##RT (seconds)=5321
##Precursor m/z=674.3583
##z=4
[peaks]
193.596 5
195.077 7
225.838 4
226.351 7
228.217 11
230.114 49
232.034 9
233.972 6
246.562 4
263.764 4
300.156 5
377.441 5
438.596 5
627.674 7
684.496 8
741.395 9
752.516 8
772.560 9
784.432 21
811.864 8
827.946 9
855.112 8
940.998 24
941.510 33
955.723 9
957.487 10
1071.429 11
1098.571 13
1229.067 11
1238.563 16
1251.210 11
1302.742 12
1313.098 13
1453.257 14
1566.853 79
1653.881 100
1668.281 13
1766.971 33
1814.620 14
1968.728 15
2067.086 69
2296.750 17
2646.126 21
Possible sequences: {"TQVGIEWNLSPVGRVTPKEWRNQ": "90%"}
Calculated mass: 2693.4038 Da
Precursor error: +0.1 ppm
Backbone bonds with an ion: 8 of 22
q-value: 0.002
Source protein: Cytochrome c oxidase subunit 7B, mitochondrial (COX7B, P24311)
Location: 58-80
Organism: Homo sapiens
Annotation: b2 (230.114); int(GIE) (300.156); y16³⁺ (627.674); y16²⁺ (940.998); y7 (957.487); y18²⁺ (1098.571); y13 (1566.853); y14 (1653.881); y15 (1766.971); y17 (2067.086)

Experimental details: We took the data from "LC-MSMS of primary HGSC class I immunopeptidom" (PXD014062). organism=Homo sapiens. Sample conditions: material: ovarian tumor tissue; clinical group: high-grade serous ovarian carcinoma; extract: MHC class I immunoprecipitated peptides (W6/32). Which protease was used? None; the peptides were measured undigested. Analysis was carried out on Q Exactive HF.